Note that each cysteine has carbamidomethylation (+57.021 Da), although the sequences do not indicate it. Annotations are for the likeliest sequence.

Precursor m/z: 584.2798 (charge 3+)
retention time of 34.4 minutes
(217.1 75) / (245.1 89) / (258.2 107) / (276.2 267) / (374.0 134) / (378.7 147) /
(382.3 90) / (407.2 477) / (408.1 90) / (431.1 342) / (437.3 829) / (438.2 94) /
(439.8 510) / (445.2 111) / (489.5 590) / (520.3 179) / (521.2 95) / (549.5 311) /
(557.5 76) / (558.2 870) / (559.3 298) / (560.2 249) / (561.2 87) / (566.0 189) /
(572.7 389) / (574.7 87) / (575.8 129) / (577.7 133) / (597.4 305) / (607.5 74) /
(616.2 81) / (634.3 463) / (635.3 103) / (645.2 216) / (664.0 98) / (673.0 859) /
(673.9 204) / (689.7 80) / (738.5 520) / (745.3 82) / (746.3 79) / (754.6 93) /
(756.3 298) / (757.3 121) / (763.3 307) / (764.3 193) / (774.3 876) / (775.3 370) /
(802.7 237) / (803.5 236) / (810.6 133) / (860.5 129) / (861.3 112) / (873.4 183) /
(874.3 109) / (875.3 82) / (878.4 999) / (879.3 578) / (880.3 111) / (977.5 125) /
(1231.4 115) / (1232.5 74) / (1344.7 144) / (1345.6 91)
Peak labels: 276.2 -> y2 +EK, 407.2 -> y3 +M, 520.3 -> y4 +L, 634.3 -> y5 +N, 763.3 -> y6 +E, 382.3 -> y6++, 878.4 -> y7 +D, 439.8 -> y7++, 977.5 -> y8 +V, 489.5 -> y8++, 597.4 -> y10++ +SE, 689.7 -> y12++ +AL, 810.6 -> y14++ +LE, 245.1 -> b2 +ML, 445.2 -> b4 +EA, 558.2 -> b5 +L, 645.2 -> b6 +S, 774.3 -> b7 +E, 873.4 -> b8 +V, 437.3 -> b8++, 1231.4 -> b11 +DEN, 1344.7 -> b12 +L, 673.0 -> b12++, 738.5 -> b13++ +M, 802.7 -> b14++ +E, 258.2 -> y2-H2O, 378.7 -> b7-H2O++, 664.0 -> b12-H2O++, 217.1 -> a2, 616.2 -> b11++ or y5-H2O, 408.1 -> y3 13C, 635.3 -> y5 13C, 764.3 -> y6 13C, 775.3 -> b7 13C, 874.3 -> b8 13C, 879.3 -> y7 13C, 1232.5 -> b11 13C, 1345.6 -> b12 13C
Best candidate: MLEALSEVDENLMEK
Estimated probability: 99%
Modifications: none; Calculated mass: 1749.8165 Da; Precursor mass error: +0.6 ppm; Share of listed intensity explained: 73%; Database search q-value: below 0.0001

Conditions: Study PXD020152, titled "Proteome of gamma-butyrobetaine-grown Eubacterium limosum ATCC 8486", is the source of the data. The sample originates from Eubacterium limosum. Proteome of Eubacterium limosum grown on gamma-butyrobetaine to identify enzymes for its demethylation. Four biological replicate cultures were analyzed; comparison to lactate-grown cells comes from earlier datasets. Sample conditions: strain: ATCC 8486; genome: CP019962.1; material: cells; treatment: gamma-butyrobetaine as growth substrate; dose: 50 mM; medium: defined anaerobic low salt medium. Proteins were proteolysed with trypsin. Spectrometer: Orbitrap Fusion. Fragment tolerance: 0.5 m/z.